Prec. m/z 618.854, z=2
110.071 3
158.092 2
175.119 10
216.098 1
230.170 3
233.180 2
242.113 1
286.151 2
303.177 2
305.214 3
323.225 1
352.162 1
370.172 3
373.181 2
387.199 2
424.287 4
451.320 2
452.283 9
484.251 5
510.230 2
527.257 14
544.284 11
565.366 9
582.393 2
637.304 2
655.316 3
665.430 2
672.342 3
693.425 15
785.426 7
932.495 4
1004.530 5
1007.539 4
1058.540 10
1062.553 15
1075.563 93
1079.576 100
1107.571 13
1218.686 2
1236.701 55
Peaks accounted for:
- 175.119: y1
- 303.177: y2
- 544.284: y5
- 672.342: y6
- 785.426: y7
- 452.283: b1
- 565.366: b2
- 693.425: b3
- 158.092: y1-17
- 286.151: y2-17
- 373.181: y3-17
- 527.257: y5-17
- 655.316: y6-17
- 424.287: a1
- 665.430: a3
- 1236.701: prec
- 242.113: int(PGS)
- 370.172: int(QPGS)
- 305.214: cleaved tag
Peptide matches:
#1 (+304.21)-FLQPGSQR, high, 99%
PTMs: a TMTpro tag on the N-terminus | Explained intensity: 37% | Backbone bonds with an ion: 5 of 7 | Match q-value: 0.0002 | Precursor neutral mass: 1235.693 Da | Order not fixed by the main ion series: P4-S6

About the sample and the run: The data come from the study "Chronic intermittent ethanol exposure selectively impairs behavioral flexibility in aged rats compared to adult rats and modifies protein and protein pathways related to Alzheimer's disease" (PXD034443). Taxonomy: Rattus norvegicus. Proteins were digested with trypsin. The instrument was Q Exactive HF.